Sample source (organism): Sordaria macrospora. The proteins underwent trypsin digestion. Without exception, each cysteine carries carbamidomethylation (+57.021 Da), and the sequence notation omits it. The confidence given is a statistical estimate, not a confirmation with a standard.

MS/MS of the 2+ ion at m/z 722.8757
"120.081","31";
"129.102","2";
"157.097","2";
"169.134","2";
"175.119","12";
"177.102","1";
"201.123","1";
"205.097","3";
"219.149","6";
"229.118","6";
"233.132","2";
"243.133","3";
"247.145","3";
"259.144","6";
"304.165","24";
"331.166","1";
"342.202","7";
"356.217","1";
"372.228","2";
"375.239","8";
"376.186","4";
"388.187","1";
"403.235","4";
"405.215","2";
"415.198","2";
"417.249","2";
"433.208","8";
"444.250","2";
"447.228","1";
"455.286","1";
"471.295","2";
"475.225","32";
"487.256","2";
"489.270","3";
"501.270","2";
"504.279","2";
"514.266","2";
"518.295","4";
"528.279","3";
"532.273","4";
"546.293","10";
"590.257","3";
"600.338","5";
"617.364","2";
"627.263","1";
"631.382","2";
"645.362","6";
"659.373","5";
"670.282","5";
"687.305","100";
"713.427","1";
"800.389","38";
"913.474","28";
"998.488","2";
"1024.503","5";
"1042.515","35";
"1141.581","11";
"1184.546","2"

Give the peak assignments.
{"687.31": "y6", "800.39": "y7", "1042.52": "y9", "475.23": "y4", "120.08": "imm. F", "913.47": "y8", "304.17": "b3", "175.12": "y1", "1141.58": "y10", "375.24": "a4", "433.21": "GFVE internal", "342.20": "VEL internal", "229.12": "VE internal", "645.36": "b6", "219.15": "FV-CO internal", "1024.50": "y9-H2O", "670.28": "y6-NH3", "532.27": "b5", "376.19": "FVE internal", "403.24": "b4", "205.10": "GF internal", "590.26": "y5", "243.13": "EL internal", "247.15": "FV internal", "489.27": "FVEL internal", "617.36": "a6", "129.10": "a2", "504.28": "a5", "157.10": "b2", "514.27": "b5-H2O", "201.12": "VE-CO internal", "455.29": "VELL internal", "356.22": "ELL internal", "177.10": "GF-CO internal"}

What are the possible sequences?
VGFVELLPDGQDR (prob. 99%)

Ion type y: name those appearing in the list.
y1, y4, y5, y6, y7, y8, y9 and y10.

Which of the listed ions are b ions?
b2, b3, b4, b5 and b6.

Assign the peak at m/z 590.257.
That peak, m/z 590.257, is y5: the last 5 residues (DGQDR), charge 1+.

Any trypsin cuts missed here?
No missed sites.